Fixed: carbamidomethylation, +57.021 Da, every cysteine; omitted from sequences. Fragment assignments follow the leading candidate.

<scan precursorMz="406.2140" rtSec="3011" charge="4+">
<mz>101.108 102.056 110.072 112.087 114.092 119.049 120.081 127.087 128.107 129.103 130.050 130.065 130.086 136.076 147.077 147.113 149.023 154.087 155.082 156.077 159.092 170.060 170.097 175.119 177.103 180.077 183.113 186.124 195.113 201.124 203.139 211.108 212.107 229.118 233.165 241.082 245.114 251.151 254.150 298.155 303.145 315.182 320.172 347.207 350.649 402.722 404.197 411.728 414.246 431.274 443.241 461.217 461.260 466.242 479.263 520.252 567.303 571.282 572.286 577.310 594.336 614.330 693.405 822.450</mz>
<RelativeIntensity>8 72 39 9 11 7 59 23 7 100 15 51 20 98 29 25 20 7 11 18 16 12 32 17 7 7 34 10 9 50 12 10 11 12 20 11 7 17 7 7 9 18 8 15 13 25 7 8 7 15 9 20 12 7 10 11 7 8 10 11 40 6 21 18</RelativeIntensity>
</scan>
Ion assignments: 101.108: a1; 102.056: immonium E; 112.087: immonium R-NH3; 129.103: y1-H2O; 130.086: y1-NH3; 136.076: immonium Y; 147.113: y1; 159.092: immonium W; 298.155: b2-NH3; 315.182: b2; 347.207: y5^2; 402.722: y6-H2O^2; 411.728: y6^2; 414.246: y3-NH3; 431.274: y3; 443.241: b3; 461.260: y7^2; 572.286: b4; 577.310: y4-NH3; 594.336: y4; 693.405: y5; 822.450: y6
Ranking:
  KWQEEVEVYRQK [very strong, 99%]
Modifications: none
Share of listed intensity explained: 45%
Bond coverage: 9 of 11
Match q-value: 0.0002
Organism: Equus caballus
Residues whose order the peaks leave open: K1-W2, R10-Q11

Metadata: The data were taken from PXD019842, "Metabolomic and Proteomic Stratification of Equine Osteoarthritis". Sample from Equus caballus. Recorded for this sample: material: synovial fluid; extract: ProteoMiner depleted. Protein digestion was performed with trypsin. Spectrometer: Q Exactive.